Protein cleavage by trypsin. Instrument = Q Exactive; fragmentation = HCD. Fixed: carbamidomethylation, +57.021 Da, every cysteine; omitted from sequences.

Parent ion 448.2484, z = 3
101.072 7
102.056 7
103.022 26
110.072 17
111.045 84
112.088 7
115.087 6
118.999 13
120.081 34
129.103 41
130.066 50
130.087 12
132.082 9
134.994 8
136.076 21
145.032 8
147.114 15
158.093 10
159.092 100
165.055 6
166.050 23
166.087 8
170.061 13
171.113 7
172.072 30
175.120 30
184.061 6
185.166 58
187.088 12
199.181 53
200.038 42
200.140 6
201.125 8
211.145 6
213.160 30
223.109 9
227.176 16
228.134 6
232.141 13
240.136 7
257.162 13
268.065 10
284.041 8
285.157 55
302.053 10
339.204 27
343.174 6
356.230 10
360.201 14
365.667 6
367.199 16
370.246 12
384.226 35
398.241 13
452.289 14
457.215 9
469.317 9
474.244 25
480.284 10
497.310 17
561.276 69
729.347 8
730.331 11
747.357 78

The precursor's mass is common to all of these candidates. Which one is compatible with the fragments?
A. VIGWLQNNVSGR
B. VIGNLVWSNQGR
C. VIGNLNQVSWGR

Candidate B. Matched b and y ions per candidate: 3 for A, 9 for B and 5 for C.

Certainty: 99%
Fragment annotation: y1 175.120 | y2 232.141 | y3 360.201 | y4 474.244 | y5 561.276 | y6 747.357 | b2 213.160 | b4 384.226 | b5 497.310 | y1-17 158.093 | y3-17 343.174 | y4-17 457.215 | y6-18 729.347 | y6-17 730.331 | y6-17^2+ 365.667 | b4-17 367.199 | b5-17 480.284 | a2 185.166 | a4 356.230 | a5 469.317 | int(IG) 171.113 | int(GN) 172.072 | int(NL-28) 200.140 | int(NL) 228.134 | int(IGN) 285.157 | int(IGNL) 398.241 | immonium Q 101.072 | immonium R-17 112.088 | immonium W 159.092